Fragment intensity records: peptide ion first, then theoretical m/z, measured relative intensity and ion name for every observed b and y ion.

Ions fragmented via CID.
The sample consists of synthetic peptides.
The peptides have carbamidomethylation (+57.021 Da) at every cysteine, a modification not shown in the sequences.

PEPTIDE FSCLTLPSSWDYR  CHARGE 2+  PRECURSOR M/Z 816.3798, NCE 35
[235.108, 0.01] [b2]
[338.182, 0.04] [y2]
[395.138, 0.02] [b3]
[407.180, 0.01] [y6²⁺]
[453.209, 0.01] [y3]
[508.222, 0.03] [b4]
[512.248, 0.01] [y8²⁺]
[562.772, 0.01] [y9²⁺]
[609.270, 0.04] [b5]
[619.314, 0.01] [y10²⁺]
[639.289, 0.02] [y4]
[699.330, 0.05] [y11²⁺]
[722.354, 0.26] [b6]
[726.321, 0.02] [y5]
[742.846, 0.01] [y12²⁺]
[906.439, 0.01] [b8]
[910.405, 1.00] [y7]
[993.471, 0.01] [b9]
[1023.489, 0.17] [y8]
[1124.537, 0.15] [y9]
[1179.550, 0.01] [b10]
[1237.621, 0.03] [y10]
[1294.577, 0.02] [b11]
[1397.652, 0.01] [y11]
[1457.641, 0.01] [b12]

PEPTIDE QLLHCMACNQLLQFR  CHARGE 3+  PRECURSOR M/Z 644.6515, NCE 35
[242.150, 0.05] [b2]
[282.169, 0.08] [y4²⁺]
[322.187, 0.22] [y2]
[326.665, 0.03] [b5²⁺]
[355.234, 0.09] [b3]
[392.186, 0.03] [b6²⁺]
[427.704, 0.12] [b7²⁺]
[450.246, 0.52] [y3]
[459.761, 0.08] [y7²⁺]
[492.293, 0.04] [b4]
[507.720, 0.05] [b8²⁺]
[539.777, 0.18] [y8²⁺]
[563.330, 0.86] [y4]
[564.741, 0.40] [b9²⁺]
[575.295, 0.08] [y9²⁺]
[628.770, 1.00] [b10²⁺]
[652.324, 0.01] [b5]
[676.414, 0.95] [y5]
[685.312, 0.62] [b11²⁺]
[720.831, 0.08] [y11²⁺]
[783.364, 0.04] [b6]
[789.360, 0.11] [y12²⁺]
[804.473, 0.12] [y6]
[805.884, 0.15] [b13²⁺]
[845.902, 0.12] [y13²⁺]
[854.401, 0.10] [b7]
[879.418, 0.15] [b14²⁺]
[902.444, 0.05] [y14²⁺]
[918.516, 0.13] [y7]
[1014.432, 0.04] [b8]
[1078.546, 0.06] [y8]
[1128.475, 0.02] [b9]
[1149.583, 0.01] [y9]
[1256.533, 0.01] [b10]
[1280.624, 0.01] [y10]
[1369.617, 0.01] [b11]

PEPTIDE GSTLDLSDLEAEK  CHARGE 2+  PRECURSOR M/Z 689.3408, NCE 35
[246.108, 0.03] [b3]
[276.155, 0.05] [y2]
[347.193, 0.19] [y3]
[352.677, 0.01] [y6²⁺]
[359.193, 0.10] [b4]
[396.193, 0.01] [y7²⁺]
[452.735, 0.01] [y8²⁺]
[474.219, 0.12] [b5]
[476.235, 0.27] [y4]
[510.248, 0.01] [y9²⁺]
[566.790, 0.06] [y10²⁺]
[587.304, 0.39] [b6]
[589.319, 0.16] [y5]
[617.314, 0.23] [y11²⁺]
[660.830, 0.02] [y12²⁺]
[674.336, 0.16] [b7]
[704.346, 0.38] [y6]
[789.362, 0.08] [b8]
[791.378, 1.00] [y7]
[902.447, 0.13] [b9]
[904.462, 0.48] [y8]
[1019.489, 0.76] [y9]
[1031.489, 0.17] [b10]
[1102.526, 0.06] [b11]
[1132.573, 0.14] [y10]
[1231.569, 0.14] [b12]
[1233.621, 0.05] [y11]
[1320.653, 0.01] [y12]

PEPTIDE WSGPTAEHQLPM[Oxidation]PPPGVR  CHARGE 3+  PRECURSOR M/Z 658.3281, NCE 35
[214.634, 0.01] [y4²⁺]
[263.161, 0.01] [y5²⁺]
[274.119, 0.05] [b2]
[274.187, 0.05] [y2]
[311.687, 0.11] [y6²⁺]
[331.140, 0.01] [b3]
[331.209, 0.01] [y3]
[385.205, 0.01] [y7²⁺]
[428.193, 0.03] [b4]
[428.262, 0.03] [y4]
[433.693, 1.00] [b8²⁺]
[433.731, 1.00] [y8²⁺]
[490.273, 0.06] [y9²⁺]
[497.723, 0.02] [b9²⁺]
[525.314, 0.06] [y5]
[529.241, 0.01] [b5]
[554.265, 0.12] [b10²⁺]
[554.303, 0.12] [y10²⁺]
[600.278, 0.02] [b6]
[602.791, 0.03] [b11²⁺]
[622.367, 0.78] [y6]
[676.309, 0.19] [b12²⁺]
[687.353, 0.10] [y12²⁺]
[722.872, 0.07] [y13²⁺]
[724.835, 0.02] [b13²⁺]
[729.320, 0.01] [b7]
[769.403, 0.05] [y7]
[773.361, 0.04] [b14²⁺]
[773.396, 0.04] [y14²⁺]
[821.888, 0.27] [b15²⁺]
[821.922, 0.27] [y15²⁺]
[850.433, 0.94] [y16²⁺]
[866.379, 0.27] [b8]
[866.455, 0.27] [y8]
[893.949, 0.31] [y17²⁺]
[899.933, 0.02] [b17²⁺]
[979.539, 0.02] [y9]
[994.438, 0.02] [b9]
[1107.522, 0.30] [b10]
[1107.598, 0.30] [y10]
[1204.575, 0.01] [b11]
[1244.657, 0.01] [y11]
[1351.610, 0.01] [b12]
[1444.737, 0.01] [y13]

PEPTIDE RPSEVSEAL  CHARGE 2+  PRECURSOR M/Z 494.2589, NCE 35
[203.139, 0.09] [y2]
[254.161, 0.02] [b2]
[285.156, 0.01] [b5²⁺]
[328.672, 0.01] [b6²⁺]
[332.182, 0.01] [y3]
[341.193, 0.01] [b3]
[393.193, 0.09] [b7²⁺]
[428.712, 1.00] [b8²⁺]
[470.236, 0.02] [b4]
[518.282, 0.01] [y5]
[569.304, 0.09] [b5]
[647.325, 0.01] [y6]
[656.336, 0.04] [b6]
[734.357, 0.01] [y7]
[785.379, 0.26] [b7]
[856.416, 0.30] [b8]

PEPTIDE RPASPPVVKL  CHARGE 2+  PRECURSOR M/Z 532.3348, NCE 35
[254.161, 0.01] [b2]
[255.145, 0.01] [b5²⁺]
[260.197, 0.19] [y2]
[303.672, 0.02] [b6²⁺]
[325.198, 0.01] [b3]
[353.206, 0.02] [b7²⁺]
[359.265, 0.08] [y3]
[370.239, 0.01] [y7²⁺]
[402.740, 0.07] [b8²⁺]
[405.758, 0.01] [y8²⁺]
[412.230, 0.05] [b4]
[454.284, 0.01] [y9²⁺]
[458.334, 0.01] [y4]
[466.787, 0.09] [b9²⁺]
[509.283, 0.03] [b5]
[555.386, 0.01] [y5]
[606.336, 0.01] [b6]
[652.439, 0.03] [y6]
[705.404, 0.43] [b7]
[739.471, 0.01] [y7]
[804.473, 1.00] [b8]
[810.508, 0.01] [y8]
[907.561, 0.03] [y9]
[932.568, 0.02] [b9]